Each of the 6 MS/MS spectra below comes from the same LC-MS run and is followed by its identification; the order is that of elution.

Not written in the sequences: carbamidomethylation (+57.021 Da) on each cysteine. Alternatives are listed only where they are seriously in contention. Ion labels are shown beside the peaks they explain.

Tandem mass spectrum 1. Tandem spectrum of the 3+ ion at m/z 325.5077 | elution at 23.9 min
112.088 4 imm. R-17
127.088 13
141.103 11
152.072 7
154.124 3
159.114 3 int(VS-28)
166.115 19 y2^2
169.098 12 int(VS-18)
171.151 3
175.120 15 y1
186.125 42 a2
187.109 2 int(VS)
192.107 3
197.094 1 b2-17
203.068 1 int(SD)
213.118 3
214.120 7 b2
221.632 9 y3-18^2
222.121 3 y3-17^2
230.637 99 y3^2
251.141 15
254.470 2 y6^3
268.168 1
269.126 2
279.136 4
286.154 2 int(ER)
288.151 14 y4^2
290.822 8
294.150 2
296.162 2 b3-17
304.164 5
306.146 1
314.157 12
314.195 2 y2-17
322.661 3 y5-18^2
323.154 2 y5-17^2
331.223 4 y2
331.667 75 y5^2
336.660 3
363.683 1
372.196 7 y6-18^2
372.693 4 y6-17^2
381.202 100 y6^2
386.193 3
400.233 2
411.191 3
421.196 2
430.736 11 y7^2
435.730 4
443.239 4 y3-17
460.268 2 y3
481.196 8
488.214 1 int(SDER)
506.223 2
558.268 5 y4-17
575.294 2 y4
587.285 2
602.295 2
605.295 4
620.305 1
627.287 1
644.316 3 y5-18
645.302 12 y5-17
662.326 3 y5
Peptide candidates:
#1 NVVSDERR (firm, 99%)

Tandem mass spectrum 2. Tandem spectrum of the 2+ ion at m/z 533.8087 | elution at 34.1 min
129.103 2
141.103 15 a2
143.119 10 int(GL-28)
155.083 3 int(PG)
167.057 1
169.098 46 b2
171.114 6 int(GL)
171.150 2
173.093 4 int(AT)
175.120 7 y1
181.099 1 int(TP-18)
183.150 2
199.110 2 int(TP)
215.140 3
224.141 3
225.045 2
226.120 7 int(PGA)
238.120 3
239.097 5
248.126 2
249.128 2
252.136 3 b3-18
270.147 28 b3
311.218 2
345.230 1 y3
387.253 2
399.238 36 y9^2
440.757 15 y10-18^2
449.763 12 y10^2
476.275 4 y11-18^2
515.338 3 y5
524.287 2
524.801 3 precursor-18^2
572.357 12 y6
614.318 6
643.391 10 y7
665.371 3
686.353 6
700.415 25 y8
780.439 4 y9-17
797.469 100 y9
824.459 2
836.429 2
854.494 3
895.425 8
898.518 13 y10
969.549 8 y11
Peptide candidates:
#1 PATPGAGGLAVR (firm, 99%)

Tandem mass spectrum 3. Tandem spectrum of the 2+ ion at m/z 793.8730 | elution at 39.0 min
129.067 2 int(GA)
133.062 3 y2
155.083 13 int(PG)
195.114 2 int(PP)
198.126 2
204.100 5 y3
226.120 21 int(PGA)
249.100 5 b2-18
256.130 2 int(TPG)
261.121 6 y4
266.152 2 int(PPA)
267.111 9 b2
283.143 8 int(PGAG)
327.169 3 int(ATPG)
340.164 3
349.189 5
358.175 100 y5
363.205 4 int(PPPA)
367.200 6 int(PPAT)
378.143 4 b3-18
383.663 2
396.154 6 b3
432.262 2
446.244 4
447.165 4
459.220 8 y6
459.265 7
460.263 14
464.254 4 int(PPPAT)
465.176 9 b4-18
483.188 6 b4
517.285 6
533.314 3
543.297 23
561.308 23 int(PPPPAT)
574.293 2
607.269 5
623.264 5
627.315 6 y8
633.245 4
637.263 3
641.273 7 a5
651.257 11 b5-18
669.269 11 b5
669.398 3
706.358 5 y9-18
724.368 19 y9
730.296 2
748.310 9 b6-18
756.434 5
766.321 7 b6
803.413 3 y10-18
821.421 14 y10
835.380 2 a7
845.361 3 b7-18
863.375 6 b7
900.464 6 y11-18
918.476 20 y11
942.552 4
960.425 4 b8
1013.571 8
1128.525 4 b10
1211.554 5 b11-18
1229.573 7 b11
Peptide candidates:
#1 EHESWPPPPATPGAGG (firm, 99%)

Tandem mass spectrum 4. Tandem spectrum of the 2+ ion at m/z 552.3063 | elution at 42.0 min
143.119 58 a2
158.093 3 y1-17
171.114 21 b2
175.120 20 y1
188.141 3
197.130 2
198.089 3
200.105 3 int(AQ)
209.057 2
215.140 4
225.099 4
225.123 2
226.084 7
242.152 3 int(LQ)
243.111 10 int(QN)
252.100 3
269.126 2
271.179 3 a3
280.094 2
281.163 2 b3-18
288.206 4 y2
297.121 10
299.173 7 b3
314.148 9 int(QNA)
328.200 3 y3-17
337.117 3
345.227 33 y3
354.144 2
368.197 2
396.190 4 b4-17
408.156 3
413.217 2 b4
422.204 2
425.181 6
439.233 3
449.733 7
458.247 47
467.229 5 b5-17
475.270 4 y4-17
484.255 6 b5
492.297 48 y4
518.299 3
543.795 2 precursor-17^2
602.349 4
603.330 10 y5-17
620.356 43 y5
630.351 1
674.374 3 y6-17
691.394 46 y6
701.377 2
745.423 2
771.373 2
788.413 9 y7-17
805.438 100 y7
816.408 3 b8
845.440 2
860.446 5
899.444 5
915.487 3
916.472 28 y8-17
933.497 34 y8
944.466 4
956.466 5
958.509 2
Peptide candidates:
#1 GLQNAQFGIR (firm, 99%)

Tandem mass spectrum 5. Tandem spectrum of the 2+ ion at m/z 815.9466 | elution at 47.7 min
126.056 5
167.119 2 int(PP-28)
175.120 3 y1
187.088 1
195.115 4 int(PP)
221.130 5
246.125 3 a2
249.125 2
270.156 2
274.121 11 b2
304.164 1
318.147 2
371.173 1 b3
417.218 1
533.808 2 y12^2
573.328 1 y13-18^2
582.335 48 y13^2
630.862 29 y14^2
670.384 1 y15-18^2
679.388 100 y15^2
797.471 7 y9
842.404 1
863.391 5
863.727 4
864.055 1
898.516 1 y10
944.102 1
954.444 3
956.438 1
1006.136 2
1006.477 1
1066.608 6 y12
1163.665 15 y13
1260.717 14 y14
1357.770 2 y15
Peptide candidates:
#1 SWPPPPATPGAGGLAVR (good, 90%)

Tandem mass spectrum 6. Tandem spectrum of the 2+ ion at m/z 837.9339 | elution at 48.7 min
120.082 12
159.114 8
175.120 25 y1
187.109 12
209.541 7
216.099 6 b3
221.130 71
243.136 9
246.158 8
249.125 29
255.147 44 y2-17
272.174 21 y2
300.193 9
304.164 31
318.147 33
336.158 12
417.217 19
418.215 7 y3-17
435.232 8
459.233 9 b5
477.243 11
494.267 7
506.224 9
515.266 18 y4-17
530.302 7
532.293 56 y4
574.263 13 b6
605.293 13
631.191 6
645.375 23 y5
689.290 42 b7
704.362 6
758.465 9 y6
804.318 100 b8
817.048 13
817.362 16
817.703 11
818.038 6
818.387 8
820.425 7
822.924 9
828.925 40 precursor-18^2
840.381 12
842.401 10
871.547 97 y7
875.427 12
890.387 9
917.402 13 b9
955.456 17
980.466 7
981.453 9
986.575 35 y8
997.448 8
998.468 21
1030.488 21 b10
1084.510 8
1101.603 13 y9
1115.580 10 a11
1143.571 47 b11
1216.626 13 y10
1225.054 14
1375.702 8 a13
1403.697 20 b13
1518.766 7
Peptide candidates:
#1 SGASRDDDLLLPYPR (firm, 99%)

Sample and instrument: The sample was taken from Homo sapiens. The data were collected using HCD fragmentation.